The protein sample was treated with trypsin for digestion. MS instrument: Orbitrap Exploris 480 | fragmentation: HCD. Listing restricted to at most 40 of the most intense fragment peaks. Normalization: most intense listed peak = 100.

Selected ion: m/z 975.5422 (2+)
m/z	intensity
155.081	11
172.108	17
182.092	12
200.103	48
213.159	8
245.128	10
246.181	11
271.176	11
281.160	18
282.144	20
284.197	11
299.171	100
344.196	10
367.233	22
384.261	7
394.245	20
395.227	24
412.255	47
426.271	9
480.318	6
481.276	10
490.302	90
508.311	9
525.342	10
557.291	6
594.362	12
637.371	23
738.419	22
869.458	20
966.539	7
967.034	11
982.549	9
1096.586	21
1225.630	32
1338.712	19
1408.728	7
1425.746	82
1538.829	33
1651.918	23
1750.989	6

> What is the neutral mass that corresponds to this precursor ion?
1949.070 Da, from (m/z − 1.00728) × 2.

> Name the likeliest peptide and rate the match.
1) QAVLISLENLMTFPFVK [99%]

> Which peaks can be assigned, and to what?
a2: 172.108
b2-H2O: 182.092
b2: 200.103
internal-VL: 213.159
internal-FP: 245.128
y2: 246.181
a3: 271.176
b3-H2O: 281.160
b3-NH3: 282.144
internal-AVL: 284.197
b3: 299.171
internal-PFV: 344.196
a4: 384.261
b4-H2O: 394.245
b4-NH3: 395.227
b4: 412.255
y4: 490.302
b5-NH3: 508.311
b5: 525.342
b6-H2O: 594.362
y5: 637.371
y6: 738.419
y7: 869.458
prec-H2O++: 966.539
prec-NH3++: 967.034
y8: 982.549
y9: 1096.586
y10: 1225.630
y11: 1338.712
y12-NH3: 1408.728
y12: 1425.746
y13: 1538.829
y14: 1651.918
y15: 1750.989

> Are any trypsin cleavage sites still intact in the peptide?
No site was missed.